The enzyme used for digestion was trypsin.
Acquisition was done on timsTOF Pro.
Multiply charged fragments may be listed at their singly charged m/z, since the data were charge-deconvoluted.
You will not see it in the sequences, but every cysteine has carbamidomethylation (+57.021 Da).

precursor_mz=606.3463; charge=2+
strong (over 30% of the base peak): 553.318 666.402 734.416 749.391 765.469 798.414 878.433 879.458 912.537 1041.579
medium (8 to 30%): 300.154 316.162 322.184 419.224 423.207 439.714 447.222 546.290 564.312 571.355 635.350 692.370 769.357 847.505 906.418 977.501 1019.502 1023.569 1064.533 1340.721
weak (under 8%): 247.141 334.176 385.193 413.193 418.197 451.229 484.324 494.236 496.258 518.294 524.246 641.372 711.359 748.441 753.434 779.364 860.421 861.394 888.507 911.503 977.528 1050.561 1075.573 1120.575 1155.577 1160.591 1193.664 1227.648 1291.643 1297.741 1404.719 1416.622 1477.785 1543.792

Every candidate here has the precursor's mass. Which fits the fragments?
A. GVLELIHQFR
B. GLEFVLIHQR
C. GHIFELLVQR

GLEFVLIHQR (B). b and y ions that find a matching peak: 1 for A, 8 for B and 0 for C.

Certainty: almost certain
Matched peaks: {"b(3)+": 300.15, "a(4)+": 419.22, "y(3)-NH3+": 423.21, "b(4)+": 447.22, "a(5)+": 518.29, "b(5)+": 546.29, "y(4)+": 553.32, "y(5)+": 666.40, "y(6)-NH3+": 748.44, "y(6)+": 765.47, "y(7)+": 912.54, "y(8)-H2O+": 1023.57, "y(8)+": 1041.58}